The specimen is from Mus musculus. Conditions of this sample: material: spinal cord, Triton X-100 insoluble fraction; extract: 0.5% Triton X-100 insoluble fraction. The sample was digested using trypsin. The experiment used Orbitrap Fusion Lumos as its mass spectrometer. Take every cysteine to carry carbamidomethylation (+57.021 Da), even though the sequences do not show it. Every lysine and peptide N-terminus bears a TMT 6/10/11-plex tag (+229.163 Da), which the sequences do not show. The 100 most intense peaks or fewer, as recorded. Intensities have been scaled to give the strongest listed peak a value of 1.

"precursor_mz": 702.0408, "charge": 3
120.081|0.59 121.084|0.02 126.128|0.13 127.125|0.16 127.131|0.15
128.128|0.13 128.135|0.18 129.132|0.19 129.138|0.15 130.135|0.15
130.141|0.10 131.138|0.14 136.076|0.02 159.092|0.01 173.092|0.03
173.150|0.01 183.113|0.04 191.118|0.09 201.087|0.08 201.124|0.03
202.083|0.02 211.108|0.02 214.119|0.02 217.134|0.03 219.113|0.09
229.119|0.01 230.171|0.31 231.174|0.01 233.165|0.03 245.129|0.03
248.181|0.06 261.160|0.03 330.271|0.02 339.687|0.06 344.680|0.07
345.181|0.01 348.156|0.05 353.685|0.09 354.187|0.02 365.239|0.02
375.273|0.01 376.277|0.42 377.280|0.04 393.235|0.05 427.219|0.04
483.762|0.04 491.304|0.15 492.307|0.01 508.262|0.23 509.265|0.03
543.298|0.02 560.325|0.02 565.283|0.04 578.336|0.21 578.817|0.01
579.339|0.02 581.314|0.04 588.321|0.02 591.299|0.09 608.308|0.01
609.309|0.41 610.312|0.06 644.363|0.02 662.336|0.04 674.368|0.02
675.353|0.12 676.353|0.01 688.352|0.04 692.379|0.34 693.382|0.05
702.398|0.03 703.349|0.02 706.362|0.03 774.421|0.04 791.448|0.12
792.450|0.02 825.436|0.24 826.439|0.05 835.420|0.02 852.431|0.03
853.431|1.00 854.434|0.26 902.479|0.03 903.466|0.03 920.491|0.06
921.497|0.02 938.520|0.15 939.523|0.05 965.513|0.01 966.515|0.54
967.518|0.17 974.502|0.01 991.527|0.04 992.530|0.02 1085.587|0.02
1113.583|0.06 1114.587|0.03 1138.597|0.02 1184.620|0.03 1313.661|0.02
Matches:
#1 YDTPFIFAEVNSDK, very high, 99%
Modified residues: only the fixed ones
Formula: C92[13C]8H148N18[15N]2O29
Precursor error: +3.6 ppm
Explained intensity: 92%
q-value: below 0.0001
Residues whose order the peaks leave open: none
Fragment ions: 376.277 y1 | 491.304 y2 | 578.336 y3 | 692.379 y4 | 791.448 y5 | 920.491 y6 | 991.527 y7 | 1138.597 y8 | 393.235 b1 | 508.262 b2 | 609.309 b3 | 706.362 b4 | 853.431 b5 | 966.515 b6 | 1113.583 b7 | 1184.620 b8 | 1313.661 b9 | 560.325 y3-18 | 674.368 y4-18 | 675.353 y4-17 | 774.421 y5-17 | 902.479 y6-18 | 903.466 y6-17 | 974.502 y7-17 | 591.299 b3-18 | 688.352 b4-18 | 835.420 b5-18 | 365.239 a1 | 581.314 a3 | 825.436 a5 | 938.520 a6 | 1085.587 a7 | 173.092 AE-28 internal | 191.118 FA-28 internal | 201.087 AE internal | 201.124 EV-28 internal | 202.083 NS internal | 211.108 EV-18 internal | 214.119 VN internal | 217.134 PF-28 internal | 219.113 FA internal | 229.119 EV internal | 233.165 FI-28 internal | 245.129 PF internal | 261.160 FI internal | 348.156 FAE internal | 120.081 Imm-F | 136.076 Imm-Y | 230.171 cleaved tag | 126.128 reporter ion | 127.125 reporter ion | 127.131 reporter ion | 128.128 reporter ion | 128.135 reporter ion | 129.132 reporter ion | 129.138 reporter ion | 130.135 reporter ion | 130.141 reporter ion | 131.138 reporter ion | 121.084 Imm-F iso1 | 231.174 cleaved tag iso1 | 377.280 y1 iso1 | 492.307 y2 iso1 | 509.265 b2 iso1 | 579.339 y3 iso1 | 610.312 b3 iso1 | 676.353 y4-17 iso1 | 693.382 y4 iso1 | 792.450 y5 iso1 | 826.439 a5 iso1 | 854.434 b5 iso1 | 921.497 y6 iso1 | 939.523 a6 iso1 | 967.518 b6 iso1 | 992.530 y7 iso1 | 1114.587 b7 iso1